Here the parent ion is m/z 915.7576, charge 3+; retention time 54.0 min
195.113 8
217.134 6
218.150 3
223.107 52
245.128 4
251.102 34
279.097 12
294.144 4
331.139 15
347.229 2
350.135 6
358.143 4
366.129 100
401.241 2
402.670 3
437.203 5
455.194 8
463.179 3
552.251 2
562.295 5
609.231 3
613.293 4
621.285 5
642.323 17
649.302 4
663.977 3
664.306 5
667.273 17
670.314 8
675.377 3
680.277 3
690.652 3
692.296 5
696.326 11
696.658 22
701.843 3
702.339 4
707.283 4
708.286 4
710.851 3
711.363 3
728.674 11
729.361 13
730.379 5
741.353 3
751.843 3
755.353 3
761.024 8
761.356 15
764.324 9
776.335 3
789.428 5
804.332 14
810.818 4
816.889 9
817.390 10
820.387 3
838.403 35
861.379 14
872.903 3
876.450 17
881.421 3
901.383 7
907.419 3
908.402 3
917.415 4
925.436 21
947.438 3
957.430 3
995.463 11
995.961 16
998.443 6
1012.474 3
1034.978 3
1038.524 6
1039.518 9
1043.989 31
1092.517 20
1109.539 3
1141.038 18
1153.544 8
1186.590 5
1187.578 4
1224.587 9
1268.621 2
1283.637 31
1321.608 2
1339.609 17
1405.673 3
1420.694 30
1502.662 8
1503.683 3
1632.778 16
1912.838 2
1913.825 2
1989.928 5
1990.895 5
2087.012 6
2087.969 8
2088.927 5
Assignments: y4 = 562.295; y5 = 675.377; y6 = 789.428; y7 = 876.450; y8 = 1039.518; y9 = 1186.590; y10 = 1283.637; y10²⁺ = 642.323; y11 = 1420.694; y11²⁺ = 710.851; y13 = 1632.778; y13²⁺ = 816.889; y14²⁺ = 881.421; y16 = 1989.928; y16²⁺ = 995.463; y17²⁺ = 1043.989; y18²⁺ = 1092.517; y19²⁺ = 1141.038; b2 = 251.102; b3 = 366.129; y11-H2O²⁺ = 701.843; y11-NH3²⁺ = 702.339; y14-NH3²⁺ = 872.903; y17-H2O²⁺ = 1034.978; a2 = 223.107; int(PP) = 195.113; int(PF-CO) = 217.134; int(PF) = 245.128; int(YD) = 279.097; int(PME) = 358.143; int(PPME) = 455.194; int(PPPME) = 552.251; int(PPPPME) = 649.302; int(PPMEPD) = 667.273; int(PMEPDH) = 707.283; y13²⁺ 13C = 817.390; y16²⁺ 13C = 995.961
Potential peptides:
#1 SYDVPPPPMEPDHPFYSNISK(cam)DR (0.65)
#2 SYDVPPPPMEPDHPFYSNISKD(cam)R (0.10)
#3 something unlisted (0.25)
These differ only in where the modification sits.

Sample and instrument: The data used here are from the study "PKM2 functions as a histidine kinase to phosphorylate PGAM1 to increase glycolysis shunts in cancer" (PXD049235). The sample derives from Homo sapiens. Experimental condition: strain: A549; material: cells; extract: PGAM1 immunoprecipitate, in-gel digest. Protein digestion was performed with trypsin. Instrument used: Q Exactive HF. Fragmentation used: HCD.